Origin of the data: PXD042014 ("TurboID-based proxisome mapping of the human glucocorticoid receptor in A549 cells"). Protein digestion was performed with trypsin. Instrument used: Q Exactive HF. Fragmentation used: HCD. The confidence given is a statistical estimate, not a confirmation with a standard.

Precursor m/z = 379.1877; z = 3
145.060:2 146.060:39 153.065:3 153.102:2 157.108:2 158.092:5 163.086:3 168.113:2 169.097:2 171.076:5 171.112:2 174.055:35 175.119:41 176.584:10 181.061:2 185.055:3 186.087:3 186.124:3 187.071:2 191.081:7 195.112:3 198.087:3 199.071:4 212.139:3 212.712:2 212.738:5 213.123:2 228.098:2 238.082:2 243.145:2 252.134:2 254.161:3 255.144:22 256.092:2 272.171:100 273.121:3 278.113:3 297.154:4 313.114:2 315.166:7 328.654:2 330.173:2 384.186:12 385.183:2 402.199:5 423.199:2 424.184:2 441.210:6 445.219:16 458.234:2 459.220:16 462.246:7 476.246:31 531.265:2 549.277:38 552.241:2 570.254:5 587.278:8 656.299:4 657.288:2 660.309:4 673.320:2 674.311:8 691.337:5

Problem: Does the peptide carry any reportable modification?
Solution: Yes, list oxidation to kynurenine on W8.

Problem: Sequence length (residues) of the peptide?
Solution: It has 10 residues.

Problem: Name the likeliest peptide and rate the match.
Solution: KGESGQSW(kyn)PR
Confidence in the match: strong, 90%

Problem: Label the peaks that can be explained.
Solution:
145.060,internal SG
157.108,y1-H2O
158.092,y1-NH3
168.113,b2-H2O
169.097,b2-NH3
175.119,y1
186.087,internal GQ
186.124,b2
187.071,internal GE
254.161,y2-H2O
255.144,y2-NH3
272.171,y2
273.121,internal SGQ
278.113,internal SW(kyn)
297.154,b3-H2O
315.166,b3
328.654,b7-H2O^2+
384.186,b4-H2O
402.199,b4
424.184,b8-NH3^2+
441.210,b5-H2O
445.219,y3-NH3
459.220,b5
462.246,y3
531.265,y4-H2O
549.277,y4
570.254,b6-NH3
587.278,b6
656.299,b7-H2O
657.288,b7-NH3
660.309,y5-NH3
674.311,b7

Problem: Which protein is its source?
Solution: Prostaglandin E synthase 3 (PTGES3, Q15185), residues 79 to 88.

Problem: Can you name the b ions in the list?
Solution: b2, b3, b4, b5, b6 and b7.